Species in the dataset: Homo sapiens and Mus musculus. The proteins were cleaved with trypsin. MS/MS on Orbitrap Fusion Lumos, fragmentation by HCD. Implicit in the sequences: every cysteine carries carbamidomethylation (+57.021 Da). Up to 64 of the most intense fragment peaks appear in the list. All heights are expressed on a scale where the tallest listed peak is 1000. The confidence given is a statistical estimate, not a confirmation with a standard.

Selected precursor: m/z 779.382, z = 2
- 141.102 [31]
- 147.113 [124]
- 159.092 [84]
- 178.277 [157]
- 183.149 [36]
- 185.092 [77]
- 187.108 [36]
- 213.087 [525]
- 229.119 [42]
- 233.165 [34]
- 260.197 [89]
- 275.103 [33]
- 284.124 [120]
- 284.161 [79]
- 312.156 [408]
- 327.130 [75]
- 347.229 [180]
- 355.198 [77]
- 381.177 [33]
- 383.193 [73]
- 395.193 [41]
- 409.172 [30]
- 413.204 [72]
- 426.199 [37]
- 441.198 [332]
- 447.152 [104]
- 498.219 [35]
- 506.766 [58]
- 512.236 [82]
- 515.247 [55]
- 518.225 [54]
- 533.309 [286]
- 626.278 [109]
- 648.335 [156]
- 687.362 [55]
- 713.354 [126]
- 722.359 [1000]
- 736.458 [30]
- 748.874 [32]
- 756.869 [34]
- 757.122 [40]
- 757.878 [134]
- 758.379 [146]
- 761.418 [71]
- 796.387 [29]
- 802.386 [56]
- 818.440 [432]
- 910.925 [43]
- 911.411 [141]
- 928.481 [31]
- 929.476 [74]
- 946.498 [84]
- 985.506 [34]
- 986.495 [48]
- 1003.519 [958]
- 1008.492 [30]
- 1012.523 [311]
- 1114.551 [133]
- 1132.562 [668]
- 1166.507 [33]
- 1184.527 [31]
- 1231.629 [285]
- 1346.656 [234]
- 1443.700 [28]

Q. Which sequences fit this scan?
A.
#1 [+43.0058]-APDVEGQGLDWSLK, probability 0.85

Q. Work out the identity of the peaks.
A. {"y1": 147.113, "y2": 260.197, "y3": 347.229, "y4": 533.309, "y5": 648.335, "y6": 761.418, "y7": 818.440, "y8": 946.498, "y9": 1003.519, "y10": 1132.562, "y11": 1231.629, "y12": 1346.656, "y13": 1443.700, "y13 2+": 722.359, "b3": 327.130, "b4": 426.199, "y8-H2O": 928.481, "y8-NH3": 929.476, "y9-H2O": 985.506, "y9-NH3": 986.495, "y10-H2O": 1114.551, "y13-H2O 2+": 713.354, "internal PD-CO": 185.092, "internal PD": 213.087, "internal VE": 229.119, "internal PDV": 312.156, "internal PDVE": 441.198, "internal PDVEG": 498.219, "internal PDVEGQ": 626.278, "imm. W": 159.092}

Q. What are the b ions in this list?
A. b3 and b4.

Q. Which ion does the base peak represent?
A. It is y13 2+ at m/z 722.359: the last 13 residues (PDVEGQGLDWSLK), charge 2+.